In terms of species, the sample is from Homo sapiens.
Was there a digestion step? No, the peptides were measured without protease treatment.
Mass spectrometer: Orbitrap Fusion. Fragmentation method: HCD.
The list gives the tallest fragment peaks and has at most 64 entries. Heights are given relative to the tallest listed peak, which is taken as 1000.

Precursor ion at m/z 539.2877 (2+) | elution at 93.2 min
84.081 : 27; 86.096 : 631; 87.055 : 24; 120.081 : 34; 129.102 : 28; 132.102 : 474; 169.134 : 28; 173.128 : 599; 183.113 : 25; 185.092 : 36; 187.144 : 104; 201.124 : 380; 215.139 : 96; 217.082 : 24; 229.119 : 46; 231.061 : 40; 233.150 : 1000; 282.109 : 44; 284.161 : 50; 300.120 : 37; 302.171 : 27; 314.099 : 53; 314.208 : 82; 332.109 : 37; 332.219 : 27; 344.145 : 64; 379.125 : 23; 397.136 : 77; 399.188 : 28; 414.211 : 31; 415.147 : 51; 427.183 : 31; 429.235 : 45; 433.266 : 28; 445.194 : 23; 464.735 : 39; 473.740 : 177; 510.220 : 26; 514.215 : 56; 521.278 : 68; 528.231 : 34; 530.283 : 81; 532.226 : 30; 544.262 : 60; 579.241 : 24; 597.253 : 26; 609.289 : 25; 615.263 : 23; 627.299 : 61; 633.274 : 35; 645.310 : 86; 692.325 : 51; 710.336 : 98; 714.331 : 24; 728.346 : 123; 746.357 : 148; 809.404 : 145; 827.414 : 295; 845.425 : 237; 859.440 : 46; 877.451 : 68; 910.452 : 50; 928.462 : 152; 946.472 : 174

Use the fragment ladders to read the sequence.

The precursor, m/z 539.2877 with charge state 2+, has neutral mass 1076.561 Da.

y fragments, read from the C-terminus, starting with one water and one proton (19.018):
y1 132.102: +113.084 = L/I
y2 233.150: +101.048 = T
y3 332.219: +99.069 = V
y4 433.266: +101.047 = T
y? 877.451: +444.185 = a gap, not read here
Delta (MH+ - last y): 200.12 = a gap that may be L/I + S, or T + V (this step gives no order)

The b ions, taken from the N-terminus, build up from a proton (1.007):
b2 201.124: +200.117 = a gap that may be L/I + S, or T + V (this step gives no order)
b3 314.208: +113.084 = L/I
b4 429.235: +115.027 = D
b5 544.262: +115.027 = D
b6 645.310: +101.048 = T
b7 746.357: +101.047 = T
b8 845.425: +99.068 = V
b9 946.472: +101.047 = T
How far from the last b ion to MH+ minus water? 113.09 = L/I

Sequence with mass gaps: <gap 200.117>LDDTTVTL. I and L are not distinguished.

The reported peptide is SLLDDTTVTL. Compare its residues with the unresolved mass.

200.117 = SL (calculated 200.116)
Its calculated mass is 1076.560 Da, and the precursor gives 1076.561.

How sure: 99%
Labelled peaks:
86.096: imm. L/I
132.102: y1+
173.128: a2+
183.113: b2-H2O+
201.124: b2+
215.139: y2-H2O+
217.082: internal DT
229.119: internal LD
231.061: internal DD
233.150: y2+
284.161: internal TTV-H2O
302.171: internal TTV
314.099: internal DDT-H2O
314.208: b3+
332.109: internal DDT
332.219: y3+
344.145: internal LDD
429.235: b4+
433.266: y4+
445.194: internal LDDT
530.283: precursor-H2O++
544.262: b5+
627.299: b6-H2O+
645.310: b6+
728.346: b7-H2O+
746.357: b7+
827.414: b8-H2O+
845.425: b8+
859.440: y8-H2O+
877.451: y8+
928.462: b9-H2O+
946.472: b9+